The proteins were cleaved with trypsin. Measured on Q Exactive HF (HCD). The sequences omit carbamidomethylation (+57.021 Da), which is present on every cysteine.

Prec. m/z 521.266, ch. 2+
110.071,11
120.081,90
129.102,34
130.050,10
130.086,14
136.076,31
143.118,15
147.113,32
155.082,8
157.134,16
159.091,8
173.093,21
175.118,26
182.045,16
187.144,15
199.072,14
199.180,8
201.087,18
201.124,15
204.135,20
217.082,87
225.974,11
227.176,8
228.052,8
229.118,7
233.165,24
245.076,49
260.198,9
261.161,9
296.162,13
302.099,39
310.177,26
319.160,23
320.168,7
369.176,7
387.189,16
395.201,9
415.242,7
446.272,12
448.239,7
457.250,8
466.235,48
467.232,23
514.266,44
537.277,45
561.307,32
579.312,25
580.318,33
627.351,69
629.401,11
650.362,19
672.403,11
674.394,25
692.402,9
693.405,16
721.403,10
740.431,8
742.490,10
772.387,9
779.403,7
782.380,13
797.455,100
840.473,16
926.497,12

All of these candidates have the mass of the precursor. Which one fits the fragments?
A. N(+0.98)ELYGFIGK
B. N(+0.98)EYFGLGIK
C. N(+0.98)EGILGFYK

C, namely N(+0.98)EGILGFYK. Matching the b and y ions to the spectrum gives 6 for A, 5 for B and 9 for C.

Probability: 0.98
Labelled peaks: 147.113 y1 | 310.177 y2 | 514.266 y4 | 627.351 y5 | 740.431 y6 | 797.455 y7 | 926.497 y8 | 245.076 b2 | 302.099 b3 | 129.102 y1-H2O | 130.086 y1-NH3 | 228.052 b2-NH3 | 217.082 a2 | 199.180 int. IL-CO | 227.176 int. IL | 120.081 Imm-F | 136.076 Imm-Y